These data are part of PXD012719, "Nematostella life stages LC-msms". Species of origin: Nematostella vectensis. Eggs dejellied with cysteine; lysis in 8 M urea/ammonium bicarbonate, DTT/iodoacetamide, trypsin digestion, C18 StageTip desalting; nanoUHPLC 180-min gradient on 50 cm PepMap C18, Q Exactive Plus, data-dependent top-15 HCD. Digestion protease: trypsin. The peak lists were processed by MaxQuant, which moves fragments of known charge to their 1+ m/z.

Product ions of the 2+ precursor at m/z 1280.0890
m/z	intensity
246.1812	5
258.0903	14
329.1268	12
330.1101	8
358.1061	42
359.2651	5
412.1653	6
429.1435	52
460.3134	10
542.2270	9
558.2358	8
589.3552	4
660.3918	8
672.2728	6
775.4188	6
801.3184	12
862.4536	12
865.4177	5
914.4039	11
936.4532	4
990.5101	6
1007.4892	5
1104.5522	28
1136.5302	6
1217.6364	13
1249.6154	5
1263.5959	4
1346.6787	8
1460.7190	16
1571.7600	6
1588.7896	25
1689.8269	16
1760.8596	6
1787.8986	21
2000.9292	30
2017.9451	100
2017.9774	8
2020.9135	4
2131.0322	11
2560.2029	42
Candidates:
1. C[Pyro-carbamidomethyl]DVALPC[Carbamidomethyl]ATQNEINQSDAETLVK (70%)
Precursor neutral mass: 2558.163 Da
Labelled peaks:
246.1812: y2
258.0903: int. PC[Carbamidomethyl]
329.1268: int. PC[Carbamidomethyl]A
330.1101: a3
358.1061: b3
359.2651: y3
429.1435: b4
460.3134: y4
542.2270: b5
558.2358: int. PC[Carbamidomethyl]ATQ
589.3552: y5
660.3918: y6
672.2728: int. PC[Carbamidomethyl]ATQN
775.4188: y7
862.4536: y8
990.5101: y9
1104.5522: y10
1217.6364: y11
1346.6787: y12
1460.7190: y13
1571.7600: y14-NH3
1588.7896: y14
1689.8269: y15
1760.8596: y16
2000.9292: y18-NH3
2017.9451: y18
2131.0322: y19